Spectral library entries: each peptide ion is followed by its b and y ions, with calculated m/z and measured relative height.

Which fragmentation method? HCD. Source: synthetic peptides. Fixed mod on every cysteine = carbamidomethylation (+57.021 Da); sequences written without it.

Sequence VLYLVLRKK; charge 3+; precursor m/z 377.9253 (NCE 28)
460.31;100.0 (y7²⁺)
643.46;94.0 (y5)
516.85;52.0 (y8²⁺)
756.55;51.0 (y6)
544.39;40.0 (y4)
378.78;32.0 (y6²⁺)
213.16;16.0 (b2)
322.23;12.0 (y5²⁺)
431.31;8.0 (y3)
147.11;7.0 (y1)
919.61;7.0 (y7)
376.22;4.0 (b3)
275.21;3.0 (y2)
489.31;1.0 (b4)

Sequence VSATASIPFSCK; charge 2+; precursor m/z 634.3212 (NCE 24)
638.30;100.0 (y5)
838.41;51.0 (y7)
909.45;35.0 (y8)
1010.50;26.0 (y9)
1081.53;21.0 (y10)
187.11;15.0 (b2)
751.38;14.0 (y6)
359.19;10.0 (b4)
1168.57;10.0 (y11)
430.23;9.0 (b5)
394.18;6.0 (y3)
630.35;6.0 (b7)
258.14;4.0 (b3)
505.75;4.0 (y9²⁺)
541.27;4.0 (y10²⁺)
147.11;3.0 (y1)
307.14;3.0 (y2)
517.26;3.0 (b6)
584.79;2.0 (y11²⁺)

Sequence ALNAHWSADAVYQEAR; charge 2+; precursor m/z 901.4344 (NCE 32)
1109.52;100.0 (y10)
1295.60;93.0 (y11)
836.43;44.0 (y7)
507.27;43.0 (b5)
299.17;32.0 (b3)
716.83;27.0 (y12²⁺)
1022.49;25.0 (y9)
246.16;22.0 (y2)
693.35;20.0 (b6)
1432.66;20.0 (y12)
666.32;18.0 (y5)
370.21;16.0 (b4)
951.45;16.0 (y8)
175.12;13.0 (y1)
185.13;10.0 (b2)
503.26;9.0 (y4)
765.39;8.0 (y6)
780.38;8.0 (b7)
966.44;7.0 (b9)
809.37;6.0 (y14²⁺)
1136.55;6.0 (b11)
375.20;5.0 (y3)
752.35;5.0 (y13²⁺)
1037.48;5.0 (b10)
1503.70;4.0 (y13)
851.42;2.0 (b8)
865.92;2.0 (y15²⁺)
1299.61;2.0 (b12)
1617.74;2.0 (y14)

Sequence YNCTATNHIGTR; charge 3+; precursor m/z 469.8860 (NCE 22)
565.77;100.0 (y10²⁺)
622.79;49.0 (y11²⁺)
485.76;34.0 (y9²⁺)
278.11;24.0 (b2)
435.23;23.0 (y8²⁺)
333.19;12.0 (y3)
399.71;9.0 (y7²⁺)
446.27;7.0 (y4)
438.14;5.0 (b3)
292.17;3.0 (y5²⁺)
349.19;3.0 (y6²⁺)
481.69;3.0 (b8²⁺)
583.33;3.0 (y5)
798.42;3.0 (y7)
869.46;3.0 (y8)
697.37;2.0 (y6)
970.51;2.0 (y9)

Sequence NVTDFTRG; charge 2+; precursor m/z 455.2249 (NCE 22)
696.33;100.0 (y6)
214.12;37.0 (b2)
595.28;16.0 (y5)
480.26;8.0 (y4)
315.17;4.0 (b3)
333.19;3.0 (y3)
398.20;3.0 (y7²⁺)
348.67;2.0 (y6²⁺)
678.31;2.0 (b6)

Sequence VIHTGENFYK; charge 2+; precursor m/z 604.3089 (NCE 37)
858.40;100.0 (y7)
350.22;79.2 (b3)
498.23;79.2 (y8²⁺)
147.11;73.2 (y1)
310.18;72.0 (y2)
757.35;58.5 (y6)
995.46;45.1 (y8)
751.37;35.4 (b7)
457.24;23.2 (y3)
571.29;23.2 (y4)
898.44;15.9 (b8)
451.27;11.0 (b4)
637.33;11.0 (b6)
213.16;9.8 (b2)
700.33;7.3 (y5)
508.29;3.7 (b5)
554.77;3.7 (y9²⁺)
376.19;2.4 (b7²⁺)
379.18;2.4 (y6²⁺)
1108.54;2.4 (y9)

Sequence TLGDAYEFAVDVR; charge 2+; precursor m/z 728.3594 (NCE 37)
274.19;100.0 (y2)
1241.58;24.0 (y11)
706.39;22.0 (y6)
835.43;20.0 (y7)
215.14;19.0 (b2)
998.49;18.0 (y8)
175.12;16.0 (y1)
1069.53;16.0 (y9)
559.32;9.0 (y5)
389.21;7.0 (y3)
1184.56;5.0 (y10)
272.16;4.0 (b3)
387.19;3.0 (b4)
488.28;3.0 (y4)
458.22;2.0 (b5)

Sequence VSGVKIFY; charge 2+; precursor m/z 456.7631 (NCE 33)
182.08;100.0 (y1)
187.11;89.0 (b2)
813.45;89.0 (y7)
570.33;61.0 (y4)
726.42;42.0 (y6)
329.15;41.0 (y2)
584.38;34.0 (b6)
244.13;28.0 (b3)
343.20;19.0 (b4)
731.45;18.0 (b7)
669.40;11.0 (y5)
471.29;10.0 (b5)
442.23;5.0 (y3)

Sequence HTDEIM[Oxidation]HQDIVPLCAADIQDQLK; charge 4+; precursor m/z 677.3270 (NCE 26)
668.30;100.0 (b11²⁺)
618.77;29.0 (b10²⁺)
859.45;26.0 (y7)
773.37;22.0 (b13²⁺)
930.49;21.0 (y8)
631.34;18.0 (y5)
1001.53;15.0 (y9)
744.43;12.0 (y6)
562.23;9.0 (b9²⁺)
503.28;8.0 (y4)
716.83;7.0 (b12²⁺)
981.94;7.0 (b17²⁺)
1335.60;7.0 (b11)
478.22;6.0 (b12³⁺)
853.39;6.0 (b14²⁺)
581.28;5.0 (y10²⁺)
1161.56;5.0 (y10)
147.11;3.0 (y1)
686.35;3.0 (y12²⁺)
888.91;3.0 (b15²⁺)
260.20;2.0 (y2)
372.72;2.0 (y6²⁺)
388.26;2.0 (y3)
445.87;2.0 (b11³⁺)
501.27;2.0 (y9²⁺)
569.26;2.0 (b14³⁺)
924.42;2.0 (b16²⁺)
239.11;1.0 (b2)
354.14;1.0 (b3)
465.75;1.0 (y8²⁺)
1236.53;1.0 (b10)